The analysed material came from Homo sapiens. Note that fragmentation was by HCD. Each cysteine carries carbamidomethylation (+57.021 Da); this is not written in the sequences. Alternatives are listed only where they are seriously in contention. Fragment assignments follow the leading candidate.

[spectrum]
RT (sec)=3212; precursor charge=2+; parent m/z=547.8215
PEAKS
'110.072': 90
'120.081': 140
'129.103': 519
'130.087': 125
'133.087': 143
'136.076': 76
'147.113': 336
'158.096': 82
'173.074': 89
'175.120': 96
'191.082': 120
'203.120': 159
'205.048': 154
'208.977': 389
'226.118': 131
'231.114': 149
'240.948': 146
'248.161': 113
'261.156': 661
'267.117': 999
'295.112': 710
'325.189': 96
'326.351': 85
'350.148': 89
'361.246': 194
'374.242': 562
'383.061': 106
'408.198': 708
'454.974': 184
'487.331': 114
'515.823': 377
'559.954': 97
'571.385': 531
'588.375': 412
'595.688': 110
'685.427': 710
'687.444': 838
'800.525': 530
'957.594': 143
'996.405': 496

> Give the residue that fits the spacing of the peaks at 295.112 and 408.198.
A residue mass of 113.084, that of leucine or isoleucine (L/I), matches the observed gap of 113.086.

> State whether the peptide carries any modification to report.
Yes, it is modified: oxidation on M1.

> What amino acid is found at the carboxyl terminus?
It is lysine (K).

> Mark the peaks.
y1 (147.113), y2 (261.156), y3 (374.242), y4 (487.331), y5 (588.375), y6 (687.444), y7 (800.525), b2 (295.112), b3 (408.198), y1-H2O (129.103), y1-NH3 (130.087), b2-CH4SO (231.114), a2 (267.117), precursor-CH4SO++ (515.823), F immonium (120.081)

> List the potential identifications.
{"M(ox)FLVTILNK": "99%"}

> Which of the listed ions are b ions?
b2 and b3.

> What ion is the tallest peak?
m/z 267.117 represents a2, namely the first 2 residues (MF), charge 1+, minus CO.